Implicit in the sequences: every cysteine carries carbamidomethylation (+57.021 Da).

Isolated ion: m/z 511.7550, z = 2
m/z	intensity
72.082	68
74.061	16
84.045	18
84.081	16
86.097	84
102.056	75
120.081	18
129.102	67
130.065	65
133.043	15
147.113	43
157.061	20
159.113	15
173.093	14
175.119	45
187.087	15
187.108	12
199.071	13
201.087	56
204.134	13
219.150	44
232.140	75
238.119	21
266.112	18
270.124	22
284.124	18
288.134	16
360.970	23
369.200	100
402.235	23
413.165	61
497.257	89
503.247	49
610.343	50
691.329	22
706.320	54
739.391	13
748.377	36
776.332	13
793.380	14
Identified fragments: [(74.061, "imm(T)"), (84.045, "a1"), (86.097, "imm(L/I)"), (102.056, "imm(E)"), (173.093, "internal-TA"), (175.119, "y1"), (201.087, "internal-AE"), (232.140, "y2"), (266.112, "b3-H2O"), (284.124, "b3"), (369.200, "y3"), (413.165, "b4"), (497.257, "y4"), (503.247, "parent-NH3^2"), (610.343, "y5"), (739.391, "y6")]
Assignment: [-17.0265]-QTAELQHGR
Estimated confidence: 99%
Molecular formula: C42H67N15O15
Cleavages seen: 6 of 8
Precursor neutral mass: 1021.495 Da
Residues whose order the peaks leave open: Q1-A3

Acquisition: The sample: organism: Thalassiosira pseudonana; strain: CCMP1335; material: whole cells; treatment: zinc added (no cobalt); time: log phase; medium: EDTA-buffered trace metal seawater medium. Proteins were digested with trypsin. Acquisition instrument: Q Exactive.